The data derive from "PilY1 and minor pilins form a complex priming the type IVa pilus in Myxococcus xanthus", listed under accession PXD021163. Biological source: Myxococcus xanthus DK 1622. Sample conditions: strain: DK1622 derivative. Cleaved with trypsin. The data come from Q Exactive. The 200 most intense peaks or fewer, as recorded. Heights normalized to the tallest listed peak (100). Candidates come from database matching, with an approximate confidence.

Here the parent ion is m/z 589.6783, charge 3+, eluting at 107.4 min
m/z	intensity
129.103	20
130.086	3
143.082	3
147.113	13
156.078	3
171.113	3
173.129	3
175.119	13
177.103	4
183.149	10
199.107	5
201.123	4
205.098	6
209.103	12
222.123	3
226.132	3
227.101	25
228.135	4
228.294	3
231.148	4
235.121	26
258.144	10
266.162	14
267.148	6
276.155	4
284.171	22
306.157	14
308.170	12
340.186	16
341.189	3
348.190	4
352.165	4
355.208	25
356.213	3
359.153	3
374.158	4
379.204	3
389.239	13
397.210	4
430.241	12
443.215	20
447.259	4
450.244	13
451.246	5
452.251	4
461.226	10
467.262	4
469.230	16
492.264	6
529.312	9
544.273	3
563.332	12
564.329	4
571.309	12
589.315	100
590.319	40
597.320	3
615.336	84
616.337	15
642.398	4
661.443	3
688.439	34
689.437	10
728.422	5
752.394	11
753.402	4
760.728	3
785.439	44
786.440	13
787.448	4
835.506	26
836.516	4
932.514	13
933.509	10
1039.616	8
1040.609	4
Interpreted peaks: 147.113 (y1), 276.155 (y2), 389.239 (y3), 615.336 (y5), 308.170 (y5 2+), 728.422 (y6), 785.439 (y7), 932.514 (y8), 688.439 (b6), 835.506 (b7), 129.103 (y1-H2O), 130.086 (y1-NH3), 258.144 (y2-H2O), 597.320 (y5-H2O), 340.186 (int(LPE)), 348.190 (int(ISF)), 352.165 (int(FFG)), 397.210 (int(GLPE)), 447.259 (int(ISFV)), 469.230 (int(PEIE)), 341.189 (int(LPE) isotope), 616.337 (y5 isotope), 689.437 (b6 isotope), 786.440 (y7 isotope), 787.448 (y7 2nd isotope), 836.516 (b7 isotope)
Best match: KLISFVFFGLPEIEK, 0.90
Modifications: none
Formula: C88H135N17O21
Calculated mass: 1766.0018 Da
Mass error: +6.3 ppm
Share of listed intensity explained: 42%
Protein match: General secretion pathway protein A (MXAN_5765, Q1D0C1)
Residues: 160-174
Taxon: Myxococcus xanthus
Measured neutral mass: 1766.013 Da
Order not fixed by the main ion series: K1-V6, P11-E12